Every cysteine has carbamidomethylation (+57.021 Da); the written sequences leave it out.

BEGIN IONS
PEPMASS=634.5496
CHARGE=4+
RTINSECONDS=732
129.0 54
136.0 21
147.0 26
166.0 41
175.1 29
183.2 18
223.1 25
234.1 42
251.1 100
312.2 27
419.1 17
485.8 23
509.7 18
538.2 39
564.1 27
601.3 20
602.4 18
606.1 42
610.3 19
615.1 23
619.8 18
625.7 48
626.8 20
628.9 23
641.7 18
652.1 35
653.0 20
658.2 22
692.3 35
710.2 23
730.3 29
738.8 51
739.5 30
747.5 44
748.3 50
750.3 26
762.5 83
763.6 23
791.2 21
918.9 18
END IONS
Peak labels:
  175.1 y1+ +R
  312.2 y2+ +H
  538.2 y4+ +PE
  652.1 y5+ +N
  641.7 y10++
  748.3 y12++ +PD
  918.9 y15++ +DQV
  692.3 y17+++ +TH
  730.3 y18+++ +L
  762.5 y19+++ +P
  251.1 b2+ +LH
  628.9 b16+++
  223.1 a2+
  136.0 Imm-Y
  653.0 y5+ isotope
Possible sequences:
1. LHPLTHDQVPDNYDTHNPEHR [confident, 99%]
Mods: none
Elemental formula: C109H159N35O36
Calculated mass: 2534.1687 Da
Error: +0.2 ppm
Intensity explained: 44%
From protein: Cyclin Y, isoform A (CycY, Q9VKF0)
Protein positions: 211-231
Residues the ladder does not order: L1-H2, T5-H6, D7-V9, P10-D11, N12-H16, P18-E19

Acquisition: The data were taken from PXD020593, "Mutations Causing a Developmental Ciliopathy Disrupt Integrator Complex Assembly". Organisms in this study: Drosophila melanogaster and Homo sapiens. Conditions of this sample: strain: S2. Enzyme used for proteolysis: trypsin. Recorded on Orbitrap Fusion. Fragment m/z values are accurate only to about 0.5.